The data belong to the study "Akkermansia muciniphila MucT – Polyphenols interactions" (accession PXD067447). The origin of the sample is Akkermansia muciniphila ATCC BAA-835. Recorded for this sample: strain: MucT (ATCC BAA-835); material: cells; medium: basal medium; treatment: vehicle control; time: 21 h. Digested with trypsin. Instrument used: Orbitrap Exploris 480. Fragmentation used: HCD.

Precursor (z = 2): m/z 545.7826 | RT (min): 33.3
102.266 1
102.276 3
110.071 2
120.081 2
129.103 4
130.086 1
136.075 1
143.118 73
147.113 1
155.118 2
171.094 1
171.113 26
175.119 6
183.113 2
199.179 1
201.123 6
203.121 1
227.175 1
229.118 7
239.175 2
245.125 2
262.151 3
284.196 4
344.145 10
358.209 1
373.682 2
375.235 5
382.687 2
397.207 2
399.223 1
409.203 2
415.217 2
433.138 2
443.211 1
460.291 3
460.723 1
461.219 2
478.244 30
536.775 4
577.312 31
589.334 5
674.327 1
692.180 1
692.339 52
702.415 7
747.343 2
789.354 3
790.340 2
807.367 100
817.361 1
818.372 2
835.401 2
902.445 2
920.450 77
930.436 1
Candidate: GILDDVCLSR
Est. probability: 0.99
Molecular formula: C45H79N13O16S; Calculated mass: 1089.5488 Da; Precursor mass error: +1.7 ppm; Share of listed intensity explained: 89%; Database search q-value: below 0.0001; Source protein: Serine acetyltransferase (Amuc_0527, B2UNZ5); Location: 55-64; Taxon: Akkermansia muciniphila; Precursor neutral mass: 1089.551 Da
Fragment ions:
143.118 → a2
171.113 → b2
175.119 → y1
183.113 → LS-H2O internal
199.179 → IL-CO internal
201.123 → LS internal
227.175 → IL internal
229.118 → LD internal
245.125 → y2-NH3
262.151 → y2
284.196 → b3
344.145 → LDD internal
358.209 → y3-NH3
375.235 → y3
399.223 → b4
433.138 → DDVC internal
443.211 → LDDV internal
461.219 → y4-NH3
478.244 → y4
536.775 → prec-H2O^2
577.312 → y5
674.327 → y6-H2O
692.339 → y6
789.354 → y7-H2O
790.340 → y7-NH3
807.367 → y7
902.445 → y8-H2O
920.450 → y8